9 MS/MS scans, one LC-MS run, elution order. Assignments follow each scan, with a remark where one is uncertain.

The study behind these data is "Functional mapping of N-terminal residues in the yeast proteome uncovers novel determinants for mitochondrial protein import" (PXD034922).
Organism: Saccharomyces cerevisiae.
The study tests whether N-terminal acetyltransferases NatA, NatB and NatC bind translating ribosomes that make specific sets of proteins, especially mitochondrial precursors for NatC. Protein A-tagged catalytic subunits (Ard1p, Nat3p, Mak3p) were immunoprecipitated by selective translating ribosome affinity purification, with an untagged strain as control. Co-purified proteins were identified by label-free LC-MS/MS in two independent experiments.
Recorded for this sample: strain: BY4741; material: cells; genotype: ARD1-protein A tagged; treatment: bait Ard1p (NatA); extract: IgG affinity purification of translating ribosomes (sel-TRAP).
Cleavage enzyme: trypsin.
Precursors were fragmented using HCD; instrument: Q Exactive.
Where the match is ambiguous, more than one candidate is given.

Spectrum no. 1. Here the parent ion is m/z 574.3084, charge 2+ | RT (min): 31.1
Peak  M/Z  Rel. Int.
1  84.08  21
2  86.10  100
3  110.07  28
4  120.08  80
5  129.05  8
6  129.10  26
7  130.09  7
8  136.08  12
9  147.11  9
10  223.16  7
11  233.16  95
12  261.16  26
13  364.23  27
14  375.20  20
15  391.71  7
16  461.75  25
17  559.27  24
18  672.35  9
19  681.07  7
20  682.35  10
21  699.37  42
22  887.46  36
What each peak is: 84.08 (Imm-K-NH3), 86.10 (Imm-L/I), 120.08 (Imm-F), 129.10 (y(1)-H2O), 130.09 (y(1)-NH3), 147.11 (y(1)), 233.16 (a(2)), 261.16 (b(2)), 375.20 (y(3)), 391.71 (y(7)-H2O++), 682.35 (y(6)-NH3), 699.37 (y(6)), 887.46 (b(8))
Top hit: LFSTPNINNK (0.99)
Modified residues: none; Monoisotopic mass: 1146.6033 Da; Error: -0.9 ppm; Share of listed intensity explained: 76%

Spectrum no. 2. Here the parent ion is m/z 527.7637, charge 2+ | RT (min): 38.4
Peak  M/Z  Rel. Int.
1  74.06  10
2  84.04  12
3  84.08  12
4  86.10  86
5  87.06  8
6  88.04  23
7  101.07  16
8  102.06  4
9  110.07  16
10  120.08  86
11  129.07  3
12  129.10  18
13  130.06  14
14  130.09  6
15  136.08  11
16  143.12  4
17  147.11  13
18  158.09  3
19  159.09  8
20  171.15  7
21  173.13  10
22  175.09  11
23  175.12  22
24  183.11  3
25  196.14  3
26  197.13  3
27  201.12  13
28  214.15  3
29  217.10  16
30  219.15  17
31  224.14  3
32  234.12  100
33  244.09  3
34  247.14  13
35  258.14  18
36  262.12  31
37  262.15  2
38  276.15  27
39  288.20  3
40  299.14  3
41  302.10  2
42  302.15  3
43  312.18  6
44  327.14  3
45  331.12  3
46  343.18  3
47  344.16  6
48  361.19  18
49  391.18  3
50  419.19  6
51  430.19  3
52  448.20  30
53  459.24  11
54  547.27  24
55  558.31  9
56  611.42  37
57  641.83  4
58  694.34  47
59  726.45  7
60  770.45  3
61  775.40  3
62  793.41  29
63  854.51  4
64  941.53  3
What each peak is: 84.04 (Imm-E-H2O), 84.08 (Imm-K-NH3), 87.06 (a(1)), 88.04 (Imm-D), 102.06 (Imm-E), 120.08 (Imm-F), 129.10 (y(1)-H2O), 130.09 (y(1)-NH3), 147.11 (y(1)), 219.15 (internal-FV-CO), 234.12 (a(2)), 247.14 (internal-FV), 258.14 (y(2)-H2O), 262.12 (b(2)), 276.15 (y(2)), 302.10 (internal-GDE), 343.18 (b(3)-H2O), 344.16 (b(3)-NH3), 361.19 (b(3)), 391.18 (y(3)), 419.19 (internal-FVGD), 430.19 (y(4)-H2O), 448.20 (y(4)), 547.27 (y(5)), 694.34 (y(6)), 775.40 (y(7)-H2O), 793.41 (y(7))
Top hit: NFVFVGDEK (0.99)
Modified residues: none; Monoisotopic mass: 1053.5131 Da; Error: -0.2 ppm; Share of listed intensity explained: 60%

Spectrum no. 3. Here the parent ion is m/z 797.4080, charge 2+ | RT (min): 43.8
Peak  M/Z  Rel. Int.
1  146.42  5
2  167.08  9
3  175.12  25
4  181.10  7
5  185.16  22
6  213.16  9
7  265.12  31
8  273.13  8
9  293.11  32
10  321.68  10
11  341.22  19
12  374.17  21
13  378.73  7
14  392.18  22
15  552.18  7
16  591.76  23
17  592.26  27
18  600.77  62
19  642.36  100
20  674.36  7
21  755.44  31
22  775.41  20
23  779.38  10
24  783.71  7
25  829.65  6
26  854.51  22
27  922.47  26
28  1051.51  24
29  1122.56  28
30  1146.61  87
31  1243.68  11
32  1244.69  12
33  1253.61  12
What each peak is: 175.12 (y(1)), 185.16 (a(2)), 213.16 (b(2)), 341.22 (b(3)), 674.36 (y(6)), 775.41 (y(7)), 922.47 (y(8)), 1051.51 (y(9)), 1122.56 (y(10)), 1253.61 (y(11))
Top hit: IVQMAEFTSGNLQR (0.99)
Modified residues: none; Monoisotopic mass: 1592.7981 Da; Error: +2.1 ppm; Share of listed intensity explained: 26%

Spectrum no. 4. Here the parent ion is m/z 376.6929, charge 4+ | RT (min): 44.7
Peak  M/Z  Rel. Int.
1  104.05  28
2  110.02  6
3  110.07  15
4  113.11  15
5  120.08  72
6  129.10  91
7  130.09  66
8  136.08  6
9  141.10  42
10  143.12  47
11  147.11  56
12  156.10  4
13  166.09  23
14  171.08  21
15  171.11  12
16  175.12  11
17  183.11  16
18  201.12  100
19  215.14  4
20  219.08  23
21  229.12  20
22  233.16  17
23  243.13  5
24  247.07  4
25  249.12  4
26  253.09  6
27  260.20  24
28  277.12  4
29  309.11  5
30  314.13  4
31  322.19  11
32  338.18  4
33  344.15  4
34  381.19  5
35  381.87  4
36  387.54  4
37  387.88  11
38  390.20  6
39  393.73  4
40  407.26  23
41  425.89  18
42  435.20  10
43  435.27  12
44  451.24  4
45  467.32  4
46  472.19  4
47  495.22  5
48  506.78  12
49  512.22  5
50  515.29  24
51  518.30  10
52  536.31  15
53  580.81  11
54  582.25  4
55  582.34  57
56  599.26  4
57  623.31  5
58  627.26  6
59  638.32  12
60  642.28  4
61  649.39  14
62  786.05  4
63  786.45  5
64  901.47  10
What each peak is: 104.05 (Imm-M), 110.07 (Imm-H), 120.08 (Imm-F), 129.10 (y(1)-H2O), 130.09 (y(1)-NH3), 147.11 (y(1)), 201.12 (a(2)), 215.14 (internal-LE-CO), 219.08 (internal-DM-CO), 229.12 (b(2)), 243.13 (internal-LE), 247.07 (internal-DM), 249.12 (internal-EF-CO), 253.09 (internal-DH), 260.20 (y(2)), 277.12 (internal-EF), 344.15 (b(3)), 381.19 (internal-KDH), 387.54 (y(9)+++), 390.20 (internal-LEF), 393.73 (y(6)++), 407.26 (y(3)), 425.89 (y(10)+++), 451.24 (y(7)++), 495.22 (internal-DHLE), 506.78 (y(8)-NH3++), 512.22 (internal-MKDH), 515.29 (y(8)++), 518.30 (y(4)-H2O), 536.31 (y(4)), 580.81 (y(9)++), 638.32 (y(10)++), 649.39 (y(5)), 786.45 (y(6)), 901.47 (y(7))
Top hit: DLDMKDHLEFLK (0.99)
Modified residues: none; Monoisotopic mass: 1502.7439 Da; Error: -0.9 ppm; Share of listed intensity explained: 66%

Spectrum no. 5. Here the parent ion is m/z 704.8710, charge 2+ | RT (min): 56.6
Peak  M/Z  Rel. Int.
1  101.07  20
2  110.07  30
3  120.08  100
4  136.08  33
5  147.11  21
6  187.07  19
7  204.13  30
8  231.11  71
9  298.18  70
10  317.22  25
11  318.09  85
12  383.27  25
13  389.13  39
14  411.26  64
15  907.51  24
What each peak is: 136.08 (Imm-Y), 147.11 (y(1)), 204.13 (y(2)), 317.22 (y(3)), 318.09 (b(3)), 389.13 (b(4)), 907.51 (y(8))
Top hit: SDDALTNLVYIGK (0.99)
Modified residues: none; Monoisotopic mass: 1407.7246 Da; Error: +2.0 ppm; Share of listed intensity explained: 39%

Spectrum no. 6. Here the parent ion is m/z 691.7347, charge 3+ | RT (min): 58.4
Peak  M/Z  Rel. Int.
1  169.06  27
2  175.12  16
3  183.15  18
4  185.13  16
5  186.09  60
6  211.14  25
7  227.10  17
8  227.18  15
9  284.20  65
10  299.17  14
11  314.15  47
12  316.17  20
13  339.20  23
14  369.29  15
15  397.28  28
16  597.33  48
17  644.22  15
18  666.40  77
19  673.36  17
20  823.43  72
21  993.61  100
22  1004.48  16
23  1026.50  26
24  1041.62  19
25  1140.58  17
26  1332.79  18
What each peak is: 169.06 (b(2)-NH3), 186.09 (b(2)), 314.15 (b(3)), 316.17 (internal-MAL), 339.20 (internal-PLQ), 666.40 (y(12)++), 993.61 (y(9))
Top hit: GQQMALLPLQPHLSSVLIK (0.60); none of these (0.40)

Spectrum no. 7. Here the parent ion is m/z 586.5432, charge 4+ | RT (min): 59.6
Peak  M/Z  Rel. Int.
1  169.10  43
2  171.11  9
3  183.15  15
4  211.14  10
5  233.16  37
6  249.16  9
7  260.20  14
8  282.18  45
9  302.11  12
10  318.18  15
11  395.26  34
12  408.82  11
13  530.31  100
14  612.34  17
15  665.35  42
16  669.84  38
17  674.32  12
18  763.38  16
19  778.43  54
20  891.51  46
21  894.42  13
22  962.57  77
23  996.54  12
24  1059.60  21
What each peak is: 233.16 (a(2)), 318.18 (b(3)), 612.34 (y(10)++), 669.84 (y(11)++), 996.54 (y(8))
Top hit: LFGLDDSAWDLNSYKDDLKK (0.60); none of these (0.40)

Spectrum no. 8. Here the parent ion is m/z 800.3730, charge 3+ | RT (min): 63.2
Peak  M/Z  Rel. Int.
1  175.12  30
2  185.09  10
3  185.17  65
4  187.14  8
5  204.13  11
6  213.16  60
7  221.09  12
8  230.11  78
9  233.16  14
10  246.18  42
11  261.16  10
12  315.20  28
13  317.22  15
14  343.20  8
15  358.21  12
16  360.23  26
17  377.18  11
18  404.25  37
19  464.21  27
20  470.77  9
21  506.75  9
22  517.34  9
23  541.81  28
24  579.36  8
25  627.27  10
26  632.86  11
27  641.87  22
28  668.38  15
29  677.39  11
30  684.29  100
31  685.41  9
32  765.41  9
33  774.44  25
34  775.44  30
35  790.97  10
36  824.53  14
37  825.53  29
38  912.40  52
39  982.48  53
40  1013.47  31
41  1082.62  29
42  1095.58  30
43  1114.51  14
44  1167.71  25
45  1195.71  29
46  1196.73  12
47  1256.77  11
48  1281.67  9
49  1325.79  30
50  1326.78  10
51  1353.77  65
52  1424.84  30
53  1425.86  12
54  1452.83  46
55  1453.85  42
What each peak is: 175.12 (y(1)), 185.17 (a(2)), 213.16 (b(2)), 360.23 (b(3)), 377.18 (y(3)), 464.21 (y(4)), 627.27 (y(5)), 684.29 (y(6)), 912.40 (y(8)), 1013.47 (y(9)), 1114.51 (y(10))
Top hit: VIFLGDYAYGGETTIDGYSSDR (0.90)
Modified residues: none; Monoisotopic mass: 2398.0965 Da; Error: +0.3 ppm; Share of listed intensity explained: 31%

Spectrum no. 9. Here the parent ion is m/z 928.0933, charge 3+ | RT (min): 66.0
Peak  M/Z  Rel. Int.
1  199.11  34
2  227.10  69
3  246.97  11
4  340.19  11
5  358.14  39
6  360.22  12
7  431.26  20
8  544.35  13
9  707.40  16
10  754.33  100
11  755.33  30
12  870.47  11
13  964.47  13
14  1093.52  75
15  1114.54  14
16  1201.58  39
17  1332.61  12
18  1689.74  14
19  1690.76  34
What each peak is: 199.11 (internal-EP-CO), 227.10 (internal-EP), 340.19 (internal-PLE), 358.14 (internal-PEM), 360.22 (y(4)), 431.26 (y(5)), 544.35 (y(6)), 707.40 (y(7)), 754.33 (b(8)), 870.47 (y(8)), 964.47 (b(10)), 1093.52 (b(11)), 1114.54 (y(10)), 1201.58 (y(11)), 1332.61 (y(12)), 1689.74 (y(15))
Top hit: LPAGEDGNPLEPEMMSDEYYIAAAAK (0.90)
Modified residues: none; Monoisotopic mass: 2781.2513 Da; Error: +2.4 ppm; Share of listed intensity explained: 87%